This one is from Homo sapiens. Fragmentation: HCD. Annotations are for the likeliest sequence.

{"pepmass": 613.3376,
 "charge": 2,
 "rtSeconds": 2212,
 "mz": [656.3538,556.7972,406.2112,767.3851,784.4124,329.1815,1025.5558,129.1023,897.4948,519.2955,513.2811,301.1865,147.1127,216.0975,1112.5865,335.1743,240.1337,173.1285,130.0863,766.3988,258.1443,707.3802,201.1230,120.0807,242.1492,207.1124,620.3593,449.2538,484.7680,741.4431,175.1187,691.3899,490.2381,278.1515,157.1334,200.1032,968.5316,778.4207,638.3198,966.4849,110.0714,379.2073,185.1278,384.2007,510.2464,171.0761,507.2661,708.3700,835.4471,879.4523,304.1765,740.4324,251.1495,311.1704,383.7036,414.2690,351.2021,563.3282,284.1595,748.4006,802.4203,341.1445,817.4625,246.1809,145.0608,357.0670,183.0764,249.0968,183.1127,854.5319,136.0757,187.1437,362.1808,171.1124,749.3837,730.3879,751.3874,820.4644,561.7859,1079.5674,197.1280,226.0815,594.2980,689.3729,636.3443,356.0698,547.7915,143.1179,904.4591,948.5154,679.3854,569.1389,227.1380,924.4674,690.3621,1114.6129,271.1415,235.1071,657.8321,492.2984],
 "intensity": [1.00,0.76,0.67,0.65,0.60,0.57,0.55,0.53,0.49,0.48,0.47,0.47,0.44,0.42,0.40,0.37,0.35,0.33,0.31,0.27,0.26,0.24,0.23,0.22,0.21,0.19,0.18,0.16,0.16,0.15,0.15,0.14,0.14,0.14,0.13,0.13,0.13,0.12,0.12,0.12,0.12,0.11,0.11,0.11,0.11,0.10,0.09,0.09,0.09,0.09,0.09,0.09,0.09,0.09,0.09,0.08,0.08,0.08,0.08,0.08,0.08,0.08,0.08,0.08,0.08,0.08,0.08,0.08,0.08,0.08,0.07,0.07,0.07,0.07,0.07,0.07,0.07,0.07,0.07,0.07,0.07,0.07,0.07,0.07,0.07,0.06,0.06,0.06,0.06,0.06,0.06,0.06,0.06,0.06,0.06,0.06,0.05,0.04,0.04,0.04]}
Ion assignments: 147.1127 is y1 +K | 278.1515 is y2 +M | 335.1743 is y3 +G | 406.2112 is y4 +A | 519.2955 is y5 +L | 656.3538 is y6 +H | 784.4124 is y7 +Q | 897.4948 is y8 +I | 449.2538 is y8 2+ | 968.5316 is y9 +A | 484.7680 is y9 2+ | 1025.5558 is y10 +G | 513.2811 is y10 2+ | 1112.5865 is y11 +S | 556.7972 is y11 2+ | 201.1230 is b2 +IS | 258.1443 is b3 +G | 329.1815 is b4 +A | 707.3802 is b7 +IQH | 820.4644 is b8 +L | 1079.5674 is b11 +AGM | 129.1023 is y1-H2O | 130.0863 is y1-NH3 | 767.3851 is y7-NH3 | 384.2007 is y7-NH3 2+ | 547.7915 is y11-H2O 2+ | 183.1127 is b2-H2O | 240.1337 is b3-H2O | 311.1704 is b4-H2O | 689.3729 is b7-H2O | 690.3621 is b7-NH3 | 173.1285 is a2 | 301.1865 is a4 | 679.3854 is a7 | 145.0608 is internal-SG | 157.1334 is internal-AI-CO | 185.1278 is internal-AI | 216.0975 is internal-SGA | 242.1492 is internal-IQ | 251.1495 is internal-HL | 379.2073 is internal-IQH | 110.0714 is imm(H)
Best hit: ISGAIQHLAGMK
Match confidence: 99%
Next best: -
Modifications: none
Mass error: -3.4 ppm
Explained intensity: 70%
Protein: Electron transfer flavoprotein subunit alpha, mitochondrial (ETFA, P13804)
Protein positions: 280-291
Organism: Homo sapiens
Residues the ladder does not order: none